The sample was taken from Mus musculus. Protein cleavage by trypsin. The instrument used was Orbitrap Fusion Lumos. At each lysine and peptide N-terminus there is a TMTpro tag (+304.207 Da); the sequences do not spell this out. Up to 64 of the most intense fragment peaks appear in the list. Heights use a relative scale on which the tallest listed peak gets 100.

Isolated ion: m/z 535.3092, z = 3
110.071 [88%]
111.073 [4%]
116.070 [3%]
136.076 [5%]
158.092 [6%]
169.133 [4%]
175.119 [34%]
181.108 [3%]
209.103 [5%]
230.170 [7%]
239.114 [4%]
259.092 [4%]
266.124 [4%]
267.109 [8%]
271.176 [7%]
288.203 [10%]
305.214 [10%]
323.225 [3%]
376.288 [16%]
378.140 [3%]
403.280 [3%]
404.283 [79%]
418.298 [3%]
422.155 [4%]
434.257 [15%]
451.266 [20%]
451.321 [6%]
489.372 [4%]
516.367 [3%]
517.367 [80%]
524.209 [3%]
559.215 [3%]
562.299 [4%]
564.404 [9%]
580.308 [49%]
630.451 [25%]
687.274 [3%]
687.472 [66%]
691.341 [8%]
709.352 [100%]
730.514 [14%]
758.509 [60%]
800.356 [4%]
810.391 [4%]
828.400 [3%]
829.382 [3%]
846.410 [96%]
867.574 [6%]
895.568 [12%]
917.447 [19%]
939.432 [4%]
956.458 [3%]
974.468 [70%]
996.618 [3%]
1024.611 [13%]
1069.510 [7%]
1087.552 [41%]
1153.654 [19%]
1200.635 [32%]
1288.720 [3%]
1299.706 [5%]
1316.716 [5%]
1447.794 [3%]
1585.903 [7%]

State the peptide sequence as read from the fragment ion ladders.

With a charge of 3+, the precursor at m/z 535.3092 amounts to 1602.906 Da as a neutral molecule.

For the y series, read from the C-terminus and start from water plus a proton (19.018):
y1 175.119: +156.101 = R
y2 288.203: +113.084 = L/I
y3 451.266: +163.063 = Y
y4 580.308: +129.042 = E
y5 709.352: +129.044 = E
y6 846.410: +137.058 = H
y7 917.447: +71.037 = A
y8 974.468: +57.021 = G
y9 1087.552: +113.084 = L/I
y10 1200.635: +113.083 = L/I
From the last y ion to the intact peptide (MH+): 403.28 = V with the terminal +304.21

b series, reading in from the N-terminus, initial value a proton (1.007):
b1 404.283: +403.276 = V with the terminal +304.21
b2 517.367: +113.084 = L/I
b3 630.451: +113.084 = L/I
b4 687.472: +57.021 = G
b5 758.509: +71.037 = A
b6 895.568: +137.059 = H
b7 1024.611: +129.043 = E
b8 1153.654: +129.043 = E
b9 1316.716: +163.062 = Y
Difference between MH+ less water and the last b ion: 269.19 = possibly L/I + R

Matched peptide: VILGAHEEYIR. Calculated mass: 1602.905 Da. Caveat: nothing in these steps tells L from I.

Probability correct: 0.99
Annotated peaks: 110.07: immonium H; 111.07: immonium H 13C; 136.08: immonium Y; 158.09: y1-NH3; 175.12: y1; 181.11: internal-AH-CO; 209.10: internal-AH; 239.11: internal-HE-CO; 259.09: internal-EE; 266.12: internal-GAH; 267.11: internal-HE; 271.18: y2-NH3; 288.20: y2; 305.21: cleaved tag; 376.29: a1; 404.28: b1; 422.16: internal-EEY; 451.27: y3; 489.37: a2; 517.37: b2; 559.22: internal-HEEY; 562.30: y4-H2O; 580.31: y4; 630.45: b3; 687.47: b4; 691.34: y5-H2O; 709.35: y5; 730.51: a5; 758.51: b5; 828.40: y6-H2O; 829.38: y6-NH3; 846.41: y6; 867.57: a6; 895.57: b6; 917.45: y7; 956.46: y8-H2O; 974.47: y8; 996.62: a7; 1024.61: b7; 1087.55: y9; 1153.65: b8; 1200.64: y10; 1288.72: a9; 1316.72: b9